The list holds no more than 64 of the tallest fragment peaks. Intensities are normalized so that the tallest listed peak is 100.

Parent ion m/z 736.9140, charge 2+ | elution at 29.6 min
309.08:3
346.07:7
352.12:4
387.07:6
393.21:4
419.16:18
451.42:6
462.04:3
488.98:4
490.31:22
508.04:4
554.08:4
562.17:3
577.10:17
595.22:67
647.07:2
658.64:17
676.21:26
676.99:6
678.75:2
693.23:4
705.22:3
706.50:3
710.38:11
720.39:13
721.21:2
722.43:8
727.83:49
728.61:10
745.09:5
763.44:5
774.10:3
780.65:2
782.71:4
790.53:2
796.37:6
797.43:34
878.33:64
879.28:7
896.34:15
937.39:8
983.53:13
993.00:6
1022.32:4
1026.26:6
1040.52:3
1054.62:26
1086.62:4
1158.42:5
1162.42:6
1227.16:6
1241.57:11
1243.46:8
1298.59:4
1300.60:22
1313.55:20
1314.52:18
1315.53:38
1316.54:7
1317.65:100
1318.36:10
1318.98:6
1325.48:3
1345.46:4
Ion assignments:
| m/z | ion |
|---|---|
| 451.42 | y1 |
| 595.22 | y3 |
| 710.38 | y4 |
| 797.43 | y5 |
| 896.34 | y6 |
| 983.53 | y7 |
| 1054.62 | y8 |
| 419.16 | b1 |
| 577.10 | b3 |
| 676.21 | b4 |
| 763.44 | b5 |
| 878.33 | b6 |
| 1022.32 | b8 |
| 693.23 | y4-NH3 |
| 937.39 | a7 |
| 490.31 | b2 or y2-H2O |
| 727.83 | precursor-H2O++ |
| 879.28 | b6 13C |
Interpretation: [TMTpro]-NASVSDSGK[TMTpro]
Certainty: secure
Competing matches: none close
Theoretical neutral mass: 1471.8128 Da
Backbone bonds with an ion: 7 of 8
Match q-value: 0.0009
Protein's organism: Homo sapiens
Measured neutral mass: 1471.813 Da

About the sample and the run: The sample is from Homo sapiens. The peptides result from digestion with trypsin. The measurements used Orbitrap Fusion Lumos as the mass spectrometer and CID for fragmentation. Fragment masses are of low resolution, good to about 0.5 m/z.